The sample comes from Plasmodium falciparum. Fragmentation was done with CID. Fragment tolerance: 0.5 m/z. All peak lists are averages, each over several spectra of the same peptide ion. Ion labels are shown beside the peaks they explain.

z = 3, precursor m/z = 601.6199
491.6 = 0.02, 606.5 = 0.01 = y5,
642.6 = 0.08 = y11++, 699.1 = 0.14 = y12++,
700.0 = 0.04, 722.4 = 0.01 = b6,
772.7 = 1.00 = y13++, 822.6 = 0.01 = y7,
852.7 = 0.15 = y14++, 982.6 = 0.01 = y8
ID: VC(+57.02)FLSDVC(+57.02)SEPAYKK (0.99)
Modified residues: carbamidomethylation on C2 and carbamidomethylation on C8 | Calculated monoisotopic mass: 1801.8379 Da | Intensity explained: 96% | Protein: Small ribosomal subunit protein eS12 (RPS12, O97249) | Organism: Plasmodium falciparum | Order taken from the database: S5-D6, S9-E10, P11-K15